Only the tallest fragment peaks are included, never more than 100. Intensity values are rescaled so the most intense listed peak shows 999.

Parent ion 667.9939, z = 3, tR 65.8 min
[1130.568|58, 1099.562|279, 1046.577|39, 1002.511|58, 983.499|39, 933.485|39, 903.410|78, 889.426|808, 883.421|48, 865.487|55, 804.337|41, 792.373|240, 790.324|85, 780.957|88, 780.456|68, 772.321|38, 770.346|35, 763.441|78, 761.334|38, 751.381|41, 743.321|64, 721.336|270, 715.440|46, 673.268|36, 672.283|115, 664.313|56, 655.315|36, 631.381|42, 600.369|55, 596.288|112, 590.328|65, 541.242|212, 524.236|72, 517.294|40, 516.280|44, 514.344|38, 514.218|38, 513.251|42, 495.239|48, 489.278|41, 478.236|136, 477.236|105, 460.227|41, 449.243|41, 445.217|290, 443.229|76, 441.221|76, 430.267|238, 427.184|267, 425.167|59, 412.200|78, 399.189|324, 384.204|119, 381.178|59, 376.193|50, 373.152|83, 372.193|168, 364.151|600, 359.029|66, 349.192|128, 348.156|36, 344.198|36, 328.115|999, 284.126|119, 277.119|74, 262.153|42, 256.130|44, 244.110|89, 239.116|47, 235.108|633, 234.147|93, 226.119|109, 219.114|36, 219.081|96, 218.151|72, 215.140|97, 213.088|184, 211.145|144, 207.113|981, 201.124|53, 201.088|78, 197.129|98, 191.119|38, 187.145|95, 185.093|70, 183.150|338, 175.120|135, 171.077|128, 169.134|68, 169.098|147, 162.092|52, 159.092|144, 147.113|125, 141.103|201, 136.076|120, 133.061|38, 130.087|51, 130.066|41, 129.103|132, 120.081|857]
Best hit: SFEIPDDVPLPAGWEMAK
Conf.: confident, 99%
Molecular formula: C92H136N20O28S
Precursor error: +2.2 ppm
Matched intensity: 70%
Bond coverage: 14 of 17
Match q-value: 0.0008
Taxon: Homo sapiens
Termini: one end was not made by the enzyme
Residues the ladder does not order: S1-F2, P5-D7
Fragment matches: F immonium = 120.081, y1-18 = 129.103, y1-17 = 130.087, internal-PA-28 = 141.103, y1 = 147.113, W immonium = 159.092, internal-PA = 169.098, internal-VP-28 = 169.134, internal-IP-28 = 183.150, internal-PD-28 = 185.093, internal-VP = 197.129, y2-17 = 201.124, a2 = 207.113, internal-IP = 211.145, internal-PD = 213.088, y2 = 218.151, internal-PAG = 226.119, b2 = 235.108, internal-GW = 244.110, internal-FE = 277.119, internal-PDD = 328.115, y3 = 349.192, b3 = 364.151, internal-GWE = 373.152, internal-PAGW = 412.200, internal-PDDV = 427.184, y8(2+) = 445.217, a4 = 449.243, y4-18 = 460.227, b4 = 477.236, y4 = 478.236, internal-PDDVP = 524.236, internal-PAGWE = 541.242, y5 = 664.313, internal-PAGWEM = 672.283, y6 = 721.336, y7 = 792.373, b7 = 804.337, y8 = 889.426, b8 = 903.410, y9 = 1002.511, y10 = 1099.562

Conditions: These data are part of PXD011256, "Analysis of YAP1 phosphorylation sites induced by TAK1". Taxon: Homo sapiens. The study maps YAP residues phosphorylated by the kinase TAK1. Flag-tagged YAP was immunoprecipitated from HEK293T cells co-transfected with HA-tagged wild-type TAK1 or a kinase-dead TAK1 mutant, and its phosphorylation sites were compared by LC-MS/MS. Sample details: strain: HEK293T; material: cells; genotype: Flag-YAP with HA-TAK1 kinase-dead overexpression; extract: anti-Flag immunoprecipitate (YAP). The proteins were cleaved with trypsin. These are HCD spectra acquired on LTQ Orbitrap Elite.